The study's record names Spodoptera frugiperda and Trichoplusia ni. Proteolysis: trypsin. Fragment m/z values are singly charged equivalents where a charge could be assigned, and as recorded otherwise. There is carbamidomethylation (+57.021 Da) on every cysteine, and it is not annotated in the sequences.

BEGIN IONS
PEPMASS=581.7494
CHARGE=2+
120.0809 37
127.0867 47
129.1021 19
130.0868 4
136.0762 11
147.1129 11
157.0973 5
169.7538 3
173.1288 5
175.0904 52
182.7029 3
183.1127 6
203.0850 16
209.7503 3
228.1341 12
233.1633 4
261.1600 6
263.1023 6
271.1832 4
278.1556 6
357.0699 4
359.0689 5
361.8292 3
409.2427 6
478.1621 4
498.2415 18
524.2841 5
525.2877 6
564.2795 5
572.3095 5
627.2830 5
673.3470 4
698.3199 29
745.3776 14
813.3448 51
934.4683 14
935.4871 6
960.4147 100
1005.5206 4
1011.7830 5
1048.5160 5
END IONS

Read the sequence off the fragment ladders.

Precursor m/z 581.7494, charge 2+, neutral mass 1161.484 Da.

y series from the C-terminal end, starting value H2O + H+ (19.018):
y1 147.1129: +128.0951 = K
y2 278.1556: +131.0427 = M
y4 498.2415: +220.0859 = a gap that could be G + Y
y5 627.2830: +129.0415 = E
y6 698.3199: +71.0369 = A
y7 813.3448: +115.0249 = D
y8 960.4147: +147.0699 = F
Final y -> MH+: 202.08 = a gap that could be A + M, or D + S, or T + T

Partial sequence: [gap 202.08]FDAE[gap 220.0859]MK.

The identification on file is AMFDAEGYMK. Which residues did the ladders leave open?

202.08 Da is AM, whose residues add up to 202.078.
220.0859 Da is GY, whose residues add up to 220.085.
Whole peptide: calculated 1161.483 Da, measured 1161.484.

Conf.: confident
Ions assigned: 147.1129 -> y1, 278.1556 -> y2, 498.2415 -> y4, 627.2830 -> y5, 698.3199 -> y6, 813.3448 -> y7, 960.4147 -> y8, 203.0850 -> b2, 129.1021 -> y1-H2O, 130.0868 -> y1-NH3, 175.0904 -> a2, 263.1023 -> int(FD), 120.0809 -> immonium F, 136.0762 -> immonium Y